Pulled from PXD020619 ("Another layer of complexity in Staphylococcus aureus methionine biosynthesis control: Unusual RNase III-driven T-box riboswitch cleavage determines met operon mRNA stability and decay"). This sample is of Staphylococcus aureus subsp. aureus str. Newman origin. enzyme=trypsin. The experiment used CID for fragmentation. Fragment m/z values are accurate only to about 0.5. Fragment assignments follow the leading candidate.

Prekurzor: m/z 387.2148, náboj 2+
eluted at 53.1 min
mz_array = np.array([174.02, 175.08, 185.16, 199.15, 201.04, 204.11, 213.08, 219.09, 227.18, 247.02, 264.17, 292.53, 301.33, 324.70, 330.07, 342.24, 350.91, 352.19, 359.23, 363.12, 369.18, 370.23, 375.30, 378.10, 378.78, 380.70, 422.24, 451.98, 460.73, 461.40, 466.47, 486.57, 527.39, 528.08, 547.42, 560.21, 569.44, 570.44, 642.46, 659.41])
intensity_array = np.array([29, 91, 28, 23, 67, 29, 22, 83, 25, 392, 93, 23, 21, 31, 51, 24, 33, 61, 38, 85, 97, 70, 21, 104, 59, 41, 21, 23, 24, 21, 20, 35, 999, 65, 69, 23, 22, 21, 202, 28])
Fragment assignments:
ion	m/z
y(2)	204.11
y(5)	527.39
y(5)++	264.17
y(6)	642.46
b(2)	247.02
a(2)	219.09
precursor-H2O++	378.10
Plausible peptides:
1) MDPILGK (0.80)
Observed mass: 772.415 Da